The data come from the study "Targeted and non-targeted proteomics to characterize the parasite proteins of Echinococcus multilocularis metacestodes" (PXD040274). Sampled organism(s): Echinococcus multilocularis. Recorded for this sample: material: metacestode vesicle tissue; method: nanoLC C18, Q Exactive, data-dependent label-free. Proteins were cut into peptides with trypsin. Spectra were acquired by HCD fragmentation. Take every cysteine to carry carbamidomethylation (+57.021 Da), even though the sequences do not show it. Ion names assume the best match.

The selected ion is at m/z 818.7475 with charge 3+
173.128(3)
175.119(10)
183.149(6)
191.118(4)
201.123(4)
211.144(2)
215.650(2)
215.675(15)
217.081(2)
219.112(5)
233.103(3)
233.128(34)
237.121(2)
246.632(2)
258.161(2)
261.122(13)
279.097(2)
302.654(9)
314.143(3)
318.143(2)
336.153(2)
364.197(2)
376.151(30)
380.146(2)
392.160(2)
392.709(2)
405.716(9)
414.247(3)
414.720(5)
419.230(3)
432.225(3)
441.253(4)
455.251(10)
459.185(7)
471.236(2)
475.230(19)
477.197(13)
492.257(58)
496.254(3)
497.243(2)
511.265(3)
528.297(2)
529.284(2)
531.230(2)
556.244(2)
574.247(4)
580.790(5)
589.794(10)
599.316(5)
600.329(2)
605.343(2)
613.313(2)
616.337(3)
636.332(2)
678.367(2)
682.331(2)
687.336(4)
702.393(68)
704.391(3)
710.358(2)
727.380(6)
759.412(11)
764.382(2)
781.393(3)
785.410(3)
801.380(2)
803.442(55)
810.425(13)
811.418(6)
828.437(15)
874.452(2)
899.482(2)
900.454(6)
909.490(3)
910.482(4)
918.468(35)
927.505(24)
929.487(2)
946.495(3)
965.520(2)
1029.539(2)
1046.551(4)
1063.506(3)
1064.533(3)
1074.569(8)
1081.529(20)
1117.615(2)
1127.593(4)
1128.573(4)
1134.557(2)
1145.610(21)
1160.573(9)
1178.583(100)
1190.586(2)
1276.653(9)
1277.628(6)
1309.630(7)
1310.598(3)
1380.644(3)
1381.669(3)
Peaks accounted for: 175.119 -> y1 +R, 492.257 -> y4 +PGY, 246.632 -> y4++, 605.343 -> y5 +I, 702.393 -> y6 +P, 803.442 -> y7 +T, 918.468 -> y8 +D, 1081.529 -> y9 +Y, 1178.583 -> y10 +P, 589.794 -> y10++, 1309.630 -> y11 +M, 414.247 -> b3 +KWV, 528.297 -> b4 +N, 727.380 -> b6 +AQ, 364.197 -> b6++, 828.437 -> b7 +T, 414.720 -> b7++, 927.505 -> b8 +V, 1074.569 -> b9 +F, 1145.610 -> b10 +A, 1276.653 -> b11 +M, 475.230 -> y4-NH3, 900.454 -> y8-H2O, 1160.573 -> y10-H2O, 580.790 -> y10-H2O++, 511.265 -> b4-NH3, 710.358 -> b6-NH3, 810.425 -> b7-H2O, 811.418 -> b7-NH3, 405.716 -> b7-H2O++, 909.490 -> b8-H2O, 910.482 -> b8-NH3, 455.251 -> b8-H2O++, 529.284 -> b9-NH3++, 1127.593 -> b10-H2O, 1128.573 -> b10-NH3, 1117.615 -> a10, 173.128 -> internal TV-CO, 183.149 -> internal PI-CO, 191.118 -> internal FA-CO, 201.123 -> internal TV, 211.144 -> internal PI, 217.081 -> internal DT, 219.112 -> internal FA, 233.128 -> internal PY-CO, 261.122 -> internal PY, 279.097 -> internal YD, 318.143 -> internal PGY, 376.151 -> internal PYD, 380.146 -> internal YDT, 419.230 -> internal TVFA, 471.236 -> internal WVNA, 477.197 -> internal PYDT, 574.247 -> internal PYDTP, 687.336 -> internal PYDTPI
Proposed peptide: KWVNAQTVFAMPYDTPIPGYR (high)
Modifications: none | Formula: C115H168N28O30S | Theoretical neutral mass: 2453.2202 Da | Mass error: +0.2 ppm | Matched intensity: 83% | Cleavages seen: 15 of 20 | Neutral mass: 2453.221 Da